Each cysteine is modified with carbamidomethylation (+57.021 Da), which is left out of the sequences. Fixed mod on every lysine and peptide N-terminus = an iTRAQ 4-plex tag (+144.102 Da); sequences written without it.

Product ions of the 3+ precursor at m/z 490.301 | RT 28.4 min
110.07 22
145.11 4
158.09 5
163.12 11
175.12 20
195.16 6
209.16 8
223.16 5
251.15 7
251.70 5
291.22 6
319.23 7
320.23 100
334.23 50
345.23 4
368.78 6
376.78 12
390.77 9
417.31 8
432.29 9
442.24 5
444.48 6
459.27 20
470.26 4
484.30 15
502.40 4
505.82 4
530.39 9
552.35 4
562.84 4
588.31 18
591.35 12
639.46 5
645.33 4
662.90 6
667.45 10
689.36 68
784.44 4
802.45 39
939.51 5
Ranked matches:
  KIHLTENGIR: high, 99%
Modifications: only the fixed ones | Formula: C59[13C]6H113N19[15N]2O17 | Theoretical neutral mass: 1467.8765 Da | Backbone bonds with an ion: 9 of 9 | From protein: Leucine--tRNA ligase, cytoplasmic (LARS1, Q9P2J5) | Protein positions: 1155-1164 | Species: Homo sapiens | Observed mass: 1467.881 Da | Order taken from the database: none
Fragment ions:
* 110.07 = imm. H
* 158.09 = y1-NH3
* 175.12 = y1
* 209.16 = b1++
* 223.16 = int(IH-CO)
* 251.15 = int(IH)
* 334.23 = b3++
* 345.23 = y3
* 390.77 = b4++
* 417.31 = b1
* 432.29 = b5-H2O++
* 442.24 = y4-NH3
* 459.27 = y4
* 470.26 = y8++
* 484.30 = precursor-H2O+++
* 502.40 = a2
* 505.82 = b6++
* 530.39 = b2
* 562.84 = b7++
* 588.31 = y5
* 591.35 = b8++
* 639.46 = a3
* 667.45 = b3
* 689.36 = y6
* 784.44 = y7-H2O
* 802.45 = y7
* 939.51 = y8

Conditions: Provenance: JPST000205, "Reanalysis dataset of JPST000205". Origin (species): Homo sapiens. The sample: strain: HCT116; material: cells; health: colorectal cancer; itraq mix: metastatic clone (116, 117) vs non-metastatic parent clone (114, 115). The protein sample was treated with trypsin for digestion. Analysis was carried out on LTQ Orbitrap Velos.